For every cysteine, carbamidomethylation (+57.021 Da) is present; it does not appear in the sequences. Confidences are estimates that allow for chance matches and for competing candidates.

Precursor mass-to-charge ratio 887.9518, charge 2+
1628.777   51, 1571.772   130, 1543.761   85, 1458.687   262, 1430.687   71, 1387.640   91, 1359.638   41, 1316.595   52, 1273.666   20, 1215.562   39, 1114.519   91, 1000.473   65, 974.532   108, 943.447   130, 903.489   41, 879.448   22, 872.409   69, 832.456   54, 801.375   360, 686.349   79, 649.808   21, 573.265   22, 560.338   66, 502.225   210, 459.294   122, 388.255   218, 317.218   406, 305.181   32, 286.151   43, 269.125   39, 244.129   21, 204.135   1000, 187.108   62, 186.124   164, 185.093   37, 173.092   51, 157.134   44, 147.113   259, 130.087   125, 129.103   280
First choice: ERTDALDAAGNTTAAIGK (95%)
Mods: none
Chemical formula: C72H123N23O29
Monoisotopic mass: 1773.8857 Da
Error: +1.9 ppm
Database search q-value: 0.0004
Stretches of unproven order: E1-R2, T3-D4
Labelled peaks: 204.14 [y2+], 317.22 [y3+], 801.38 [b7+], 129.10 [y1-H2O+], 1458.69 [b15+], 147.11 [y1+], 388.26 [y4+], 502.23 [b4+], 186.12 [y2-H2O+], 1571.77 [b16+], 943.45 [b9+], 130.09 [y1-NH3+], 459.29 [y5+], 974.53 [y11+], 1114.52 [b11+], 1387.64 [b14+], 686.35 [b6+], 1430.69 [a15+], 872.41 [b8+], 560.34 [y6+], 1000.47 [b10+], 187.11 [y2-NH3+], 832.46 [y9+], 1316.60 [b13+], 1628.78 [b17+], 173.09 [internal-TA], 286.15 [b2+], 903.49 [y10+], 269.13 [b2-NH3+], 1215.56 [b12+], 879.45 [precursor-NH3++], 573.27 [b5+], 649.81 [b13-H2O++], 244.13 [internal-TAA], 1273.67 [y14+]

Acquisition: Cleaved with trypsin. These spectra were measured on Q Exactive.